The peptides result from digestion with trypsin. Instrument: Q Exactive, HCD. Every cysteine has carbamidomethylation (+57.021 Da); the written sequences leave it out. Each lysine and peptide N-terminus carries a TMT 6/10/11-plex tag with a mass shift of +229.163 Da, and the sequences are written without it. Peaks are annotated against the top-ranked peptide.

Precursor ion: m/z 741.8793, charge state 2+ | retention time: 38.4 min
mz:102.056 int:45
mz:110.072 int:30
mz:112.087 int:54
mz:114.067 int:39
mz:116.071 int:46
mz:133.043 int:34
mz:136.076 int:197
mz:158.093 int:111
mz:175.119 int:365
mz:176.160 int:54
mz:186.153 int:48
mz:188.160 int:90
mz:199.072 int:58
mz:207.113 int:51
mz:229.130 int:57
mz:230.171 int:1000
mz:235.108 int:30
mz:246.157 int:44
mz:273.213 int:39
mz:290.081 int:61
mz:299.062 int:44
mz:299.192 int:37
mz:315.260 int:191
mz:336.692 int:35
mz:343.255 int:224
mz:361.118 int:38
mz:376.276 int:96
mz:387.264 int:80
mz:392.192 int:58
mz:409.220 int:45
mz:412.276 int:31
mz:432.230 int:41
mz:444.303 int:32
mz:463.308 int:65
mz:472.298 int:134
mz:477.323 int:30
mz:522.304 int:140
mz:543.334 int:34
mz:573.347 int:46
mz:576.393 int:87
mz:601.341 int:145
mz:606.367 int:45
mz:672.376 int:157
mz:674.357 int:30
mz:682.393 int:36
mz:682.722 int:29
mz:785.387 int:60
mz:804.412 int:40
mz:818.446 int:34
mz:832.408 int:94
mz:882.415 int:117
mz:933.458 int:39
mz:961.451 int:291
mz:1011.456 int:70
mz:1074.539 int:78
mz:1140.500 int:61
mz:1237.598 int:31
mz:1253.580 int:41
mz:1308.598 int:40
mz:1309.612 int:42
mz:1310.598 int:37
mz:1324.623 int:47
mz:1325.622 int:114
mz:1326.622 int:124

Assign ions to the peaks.
intact tag 230.171, y1 175.119, b6 961.451, b1 343.255, imm. Y 136.076, a1 315.260, b4 672.376, b3 601.341, y4 522.304, b2 472.298, y7 882.415, y1-NH3 158.093, b5 832.408, b7 1074.539, y8 1011.456, int(CE) 290.081, y9 1140.500, y3-NH3 392.192, y2-NH3 229.130, imm. R-NH3 112.087, int(YA-CO) 207.113, a3 573.347, imm. E 102.056, y3 409.220, y2 246.157, a5 804.412, a6 933.458, int(EAC) 361.118, imm. C(cam) 133.043, a2 444.303, b8 1237.598, int(YA) 235.108

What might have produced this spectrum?
1. IEEACEIYAR | very strong

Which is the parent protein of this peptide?
Alpha-soluble NSF attachment protein (Napa, Q9DB05), residues 38 to 47.

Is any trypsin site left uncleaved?
No.

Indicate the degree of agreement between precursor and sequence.
Against the calculated m/z of 741.8766, the error is +3.6 ppm.

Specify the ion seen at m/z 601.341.
m/z 601.341, ion b3, the first 3 residues (IEE), charge 1+.